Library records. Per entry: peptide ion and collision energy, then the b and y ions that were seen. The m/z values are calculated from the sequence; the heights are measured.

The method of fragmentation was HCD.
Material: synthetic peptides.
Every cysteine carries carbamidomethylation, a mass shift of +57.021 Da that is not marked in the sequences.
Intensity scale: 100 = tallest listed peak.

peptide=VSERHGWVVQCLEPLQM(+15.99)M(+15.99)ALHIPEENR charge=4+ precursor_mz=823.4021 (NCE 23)
175.119 5 y1
187.108 2 b2
274.127 2 y4^2
289.162 6 y2
418.204 3 y3
426.709 16 b7^2
476.243 44 b8^2
525.778 34 b9^2
570.948 15 y14^3
589.807 41 b10^2
609.310 7 b5
644.300 41 y5
669.822 32 b11^2
686.821 4 y11^2
705.001 5 y17^3
726.364 22 b12^2
747.687 5 y18^3
750.850 5 y12^2
757.384 9 y6
780.710 3 y19^3
790.886 80 b13^2
807.392 18 y13^2
839.412 2 b14^2
845.408 4 b21^3
852.411 11 b7
855.919 100 y14^2
894.443 9 y7
920.440 23 y15^2
951.480 16 b8
976.982 17 y16^2
1035.500 6 y25^3
1050.548 21 b9
1056.997 35 y17^2
1064.511 3 y26^3
1121.027 14 y18^2
1170.561 5 y19^2
1178.607 6 b10
1580.764 5 b13

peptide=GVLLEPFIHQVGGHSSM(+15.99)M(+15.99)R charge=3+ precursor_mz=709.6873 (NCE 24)
157.097 6 b2
175.119 1 y1
270.181 28 b3
383.265 10 b4
390.660 1 y6^2
419.171 1 y7^2
447.681 1 y8^2
512.308 10 b5
556.222 1 y4
561.245 1 y10^2
629.774 4 y11^2
643.254 2 y5
686.316 2 y12^2
759.851 2 y13^2
780.313 1 y6
808.377 100 y14^2
869.513 1 b8
872.898 33 y15^2
894.356 3 y8
929.440 28 y16^2
976.971 1 b18^2
985.982 10 y17^2
993.424 1 y9
1121.483 1 y10
1258.542 1 y11

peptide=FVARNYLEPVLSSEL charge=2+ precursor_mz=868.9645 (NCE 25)
132.102 1 y1
247.144 2 b2
261.145 7 y2
318.181 1 b3
348.177 8 y3
432.740 1 b7^2
435.209 14 y4
474.282 2 b4
497.261 2 b8^2
545.788 14 b9^2
548.293 15 y5
588.325 2 b5
595.322 29 b10^2
647.361 1 y6
651.864 25 b11^2
695.380 18 b12^2
738.896 2 b13^2
744.414 54 y7
751.389 4 b6
803.417 4 b14^2
864.473 23 b7
873.456 9 y8
986.540 1 y9
993.515 100 b8
1090.568 1 b9
1149.604 1 y10
1189.636 35 b10
1302.720 32 b11
1389.753 10 b12
1419.748 1 y12
1476.785 5 b13
1490.785 1 y13

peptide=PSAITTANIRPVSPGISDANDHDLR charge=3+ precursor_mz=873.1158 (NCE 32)
175.119 23 y1
185.092 27 b2
256.129 70 b3
288.203 58 y2
369.213 18 b4
470.261 7 b5
521.731 10 y9^2
540.289 39 y4
655.310 9 y12^2
655.316 9 y5
769.359 8 y6
840.396 25 y7
874.937 8 y16^2
931.479 9 y17^2
988.501 18 y18^2
1024.019 22 y19^2
1042.455 12 y9
1074.543 45 y20^2
1125.067 100 y21^2
1181.609 26 y22^2
1260.644 44 y24^2
1309.613 8 y12

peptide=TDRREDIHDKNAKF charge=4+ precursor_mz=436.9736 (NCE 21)
166.086 32 y1
217.082 4 b2
240.134 1 y4^2
294.181 2 y2
304.182 10 y5^2
341.837 5 b8^3
361.695 13 y6^2
365.218 2 y3
380.179 21 b9^3
387.180 41 b6^2
406.203 1 y10^3
422.878 30 b10^3
430.225 28 y7^2
443.723 2 b7^2
460.892 6 b11^3
479.261 12 y4
484.571 7 b12^3
486.767 20 y8^2
510.271 10 y12^3
512.252 17 b8^2
527.269 100 b13^3
569.765 28 b9^2
607.356 8 y5
633.813 2 b10^2
722.383 4 y6
726.353 7 b12^2

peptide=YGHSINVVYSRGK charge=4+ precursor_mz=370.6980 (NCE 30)
147.113 12 y1
204.134 2 y2
224.137 3 y4^2
305.669 28 y5^2
336.659 2 b6^2
355.203 15 y6^2
358.151 14 b3
360.235 3 y3
404.737 1 y7^2
426.219 2 b11^3
445.183 13 b4
447.267 46 y4
558.267 5 b5
610.331 100 y5
672.310 10 b6
709.399 28 y6
771.378 2 b7
808.468 1 y7

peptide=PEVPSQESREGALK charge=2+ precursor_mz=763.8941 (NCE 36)
147.113 6 y1
227.103 100 b2
260.197 3 y2
326.171 22 b3
331.234 1 y3
388.255 1 y4
509.270 2 y9^2
517.298 1 y5
552.786 4 y10^2
601.312 28 y11^2
634.299 1 b12^2
650.846 7 y12^2
673.399 1 y6
715.368 1 y13^2
760.431 8 y7
889.474 6 y8
1017.532 4 y9
1104.564 11 y10
1201.617 81 y11
1267.591 1 b12
1300.686 7 y12
1429.728 2 y13

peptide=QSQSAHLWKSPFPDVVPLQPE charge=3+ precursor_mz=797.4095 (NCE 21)
148.060 1 y1
245.113 100 y2
373.172 1 y3
533.775 1 b9^2
583.309 3 y5
639.284 1 b6
682.377 1 y6
699.352 1 b12^2
752.369 1 b7
805.392 1 b14^2
854.926 2 b15^2
904.460 16 b16^2
938.448 2 b8
952.986 1 b17^2
993.525 1 y9
1009.528 7 b18^2
1024.036 1 y18^2
1066.543 3 b9
1073.558 76 b19^2
1153.575 1 b10
1397.696 1 b12
1807.913 1 b16

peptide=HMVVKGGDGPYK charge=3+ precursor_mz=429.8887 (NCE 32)
147.113 39 y1
269.107 94 b2
290.142 3 y5^2
298.173 1 b5^2
310.176 12 y2
326.684 6 b6^2
355.194 11 b7^2
368.175 83 b3
407.229 16 y3
411.211 15 y8^2
412.708 10 b8^2
441.219 16 b9^2
460.745 9 y9^2
464.250 60 y4
467.243 51 b4
489.745 6 b10^2
510.280 5 y10^2
571.277 4 b11^2
575.800 10 y11^2
579.277 12 y5
595.338 3 b5
636.299 15 y6
652.360 2 b6
693.320 100 y7
709.381 6 b7
821.415 21 y8
824.408 2 b8
881.430 4 b9
920.484 8 y9
1019.552 1 y10

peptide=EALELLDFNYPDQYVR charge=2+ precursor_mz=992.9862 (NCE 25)
175.119 16 y1
201.087 8 b2
274.187 6 y2
314.171 12 b3
437.251 17 y3
443.214 23 b4
556.298 28 b5
565.309 15 y4
669.382 19 b6
680.336 15 y5
777.389 100 y6
784.409 8 b7
940.452 26 y7
1045.520 6 b9
1054.495 24 y8
1201.564 26 y9
1208.583 20 b10
1316.591 50 y10
1429.675 35 y11
1542.759 11 y12
1671.801 7 y13